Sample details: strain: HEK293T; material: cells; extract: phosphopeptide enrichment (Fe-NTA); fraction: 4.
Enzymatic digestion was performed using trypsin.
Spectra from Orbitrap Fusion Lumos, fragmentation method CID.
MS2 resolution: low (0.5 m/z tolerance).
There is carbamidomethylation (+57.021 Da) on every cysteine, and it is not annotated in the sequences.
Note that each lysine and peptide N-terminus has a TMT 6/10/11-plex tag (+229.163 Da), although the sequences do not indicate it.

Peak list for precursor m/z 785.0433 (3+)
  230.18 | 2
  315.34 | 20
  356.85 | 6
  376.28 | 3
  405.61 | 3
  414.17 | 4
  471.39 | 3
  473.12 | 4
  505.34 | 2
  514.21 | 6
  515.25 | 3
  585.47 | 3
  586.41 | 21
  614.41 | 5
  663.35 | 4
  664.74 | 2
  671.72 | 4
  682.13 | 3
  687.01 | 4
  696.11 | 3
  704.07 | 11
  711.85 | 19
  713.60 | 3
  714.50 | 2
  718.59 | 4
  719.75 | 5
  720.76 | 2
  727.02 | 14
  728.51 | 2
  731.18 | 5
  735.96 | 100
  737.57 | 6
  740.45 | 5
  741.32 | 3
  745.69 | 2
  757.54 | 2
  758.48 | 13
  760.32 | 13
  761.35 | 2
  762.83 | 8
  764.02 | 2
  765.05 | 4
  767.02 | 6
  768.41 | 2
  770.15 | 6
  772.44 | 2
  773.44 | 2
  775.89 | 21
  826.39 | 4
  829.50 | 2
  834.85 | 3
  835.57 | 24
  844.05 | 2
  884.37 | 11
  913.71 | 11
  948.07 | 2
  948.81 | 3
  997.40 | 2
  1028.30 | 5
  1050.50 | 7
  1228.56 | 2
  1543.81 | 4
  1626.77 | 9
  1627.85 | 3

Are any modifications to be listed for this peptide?
Yes, phosphorylation on T13.

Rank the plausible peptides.
  IQDPTEDAEAEDT[Phospho]PRK (99%)

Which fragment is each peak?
[(315.34, "a1 or y3²⁺"), (356.85, "y4-H3PO4²⁺"), (376.28, "y1"), (471.39, "b2"), (586.41, "b3"), (614.41, "y9-H3PO4²⁺"), (663.35, "y9²⁺"), (711.85, "y10-H2O²⁺"), (735.96, "y11-H3PO4²⁺"), (772.44, "b12²⁺"), (835.57, "y13-H3PO4²⁺"), (884.37, "y13²⁺"), (913.71, "b6"), (1228.56, "b9"), (1543.81, "b12"), (1626.77, "b13-H3PO4"), (1627.85, "b13-H3PO4 isotope")]

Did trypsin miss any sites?
The enzyme failed to cut after R15, giving a count of 1.

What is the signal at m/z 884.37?
What appears at m/z 884.37 is y13²⁺, namely the last 13 residues (PTEDAEAEDTPRK), charge 2+.

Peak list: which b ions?
b2, b3, b6, b9 and b12.

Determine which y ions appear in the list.
y1, y9 and y13.